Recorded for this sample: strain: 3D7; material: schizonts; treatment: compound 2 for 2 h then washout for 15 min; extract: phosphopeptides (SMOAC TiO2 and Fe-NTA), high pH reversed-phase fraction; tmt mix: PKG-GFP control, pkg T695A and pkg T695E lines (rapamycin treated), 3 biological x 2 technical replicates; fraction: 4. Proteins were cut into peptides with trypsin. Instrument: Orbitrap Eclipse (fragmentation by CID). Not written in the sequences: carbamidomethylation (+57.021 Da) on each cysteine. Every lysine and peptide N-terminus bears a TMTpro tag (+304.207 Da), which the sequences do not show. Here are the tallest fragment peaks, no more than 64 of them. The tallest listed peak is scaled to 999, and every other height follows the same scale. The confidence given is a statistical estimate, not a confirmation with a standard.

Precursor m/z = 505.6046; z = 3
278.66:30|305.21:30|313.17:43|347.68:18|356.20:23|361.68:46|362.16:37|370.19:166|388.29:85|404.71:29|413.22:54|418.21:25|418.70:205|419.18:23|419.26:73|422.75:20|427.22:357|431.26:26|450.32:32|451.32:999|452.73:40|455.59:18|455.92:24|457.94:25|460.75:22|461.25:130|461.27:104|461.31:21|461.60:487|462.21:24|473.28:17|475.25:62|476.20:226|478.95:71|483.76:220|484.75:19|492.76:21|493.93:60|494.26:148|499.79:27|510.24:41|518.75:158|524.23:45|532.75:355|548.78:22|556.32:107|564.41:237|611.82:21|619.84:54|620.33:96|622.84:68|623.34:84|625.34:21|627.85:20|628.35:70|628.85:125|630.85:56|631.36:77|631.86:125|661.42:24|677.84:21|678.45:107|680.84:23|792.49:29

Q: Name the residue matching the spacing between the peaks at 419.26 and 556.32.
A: The residue mass of histidine (H) is 137.06, which matches the gap of 137.06.

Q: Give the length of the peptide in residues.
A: 7 amino acid residues.

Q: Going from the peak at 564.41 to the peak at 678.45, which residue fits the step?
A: With a residue mass of 114.04, asparagine (N) matches the gap of 114.04.

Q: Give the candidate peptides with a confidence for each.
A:
  NHS[Phospho]NNIK (confidence 95%)

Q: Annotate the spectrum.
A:
ion	m/z
y1 +K	451.32
y2 +I	564.41
y3 +N	678.45
y4 +N	792.49
y6^2+ +HS[Phospho]	548.78
b1 +N	419.26
b2 +H	556.32
b2^2+	278.66
b3^2+ +S[Phospho]	362.16
b4^2+ +N	419.18
b5^2+ +N	476.20
b6^2+ +I	532.75
y3-NH3	661.42
y5-H3PO4^2+	431.26
y6-H3PO4^2+	499.79
b3-H3PO4	625.34
b3-H3PO4^2+	313.17
b4-H3PO4^2+	370.19
b5-H3PO4^2+	427.22
b6-H3PO4^2+	483.76
b6-NH3^2+	524.23
intact tag	305.21

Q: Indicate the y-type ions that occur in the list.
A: y1, y2, y3, y4 and y6.